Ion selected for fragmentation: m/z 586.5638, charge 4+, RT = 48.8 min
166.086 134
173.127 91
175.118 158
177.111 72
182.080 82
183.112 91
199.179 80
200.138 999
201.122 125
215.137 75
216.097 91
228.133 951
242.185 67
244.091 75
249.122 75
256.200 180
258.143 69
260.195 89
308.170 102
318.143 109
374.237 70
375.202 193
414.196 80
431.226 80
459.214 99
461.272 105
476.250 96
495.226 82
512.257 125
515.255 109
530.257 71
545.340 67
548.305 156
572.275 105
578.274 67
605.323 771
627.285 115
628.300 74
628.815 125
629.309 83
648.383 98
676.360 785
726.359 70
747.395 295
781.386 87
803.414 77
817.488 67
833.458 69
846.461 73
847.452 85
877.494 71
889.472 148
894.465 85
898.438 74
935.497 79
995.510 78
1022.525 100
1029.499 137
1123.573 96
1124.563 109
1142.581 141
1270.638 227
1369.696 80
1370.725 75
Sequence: (+57.02)-VAFTGSTEVGHLIQVAAGSSNLK
Confidence in the match: leaning, 75%
Other contenders: anything else (doubtful, 25%)
Observed mass: 2342.226 Da
Marked peaks: 200.138 a2; 216.097 AGS internal; 228.133 b2; 242.185 y2-H2O; 249.122 FT internal; 260.195 y2; 308.170 GHL internal; 374.237 y3; 375.202 b3; 461.272 y4; 476.250 b4; 515.255 b5-H2O; 548.305 y5; 572.275 b11^2+; 605.323 y6; 628.815 b12^2+; 676.360 y7; 747.395 y8; 846.461 y9; 889.472 b18-H2O^2+; 1369.696 b13

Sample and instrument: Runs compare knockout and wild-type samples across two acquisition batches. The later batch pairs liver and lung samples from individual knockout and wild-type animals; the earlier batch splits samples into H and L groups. For digestion, trypsin was used. Fragmentation by HCD.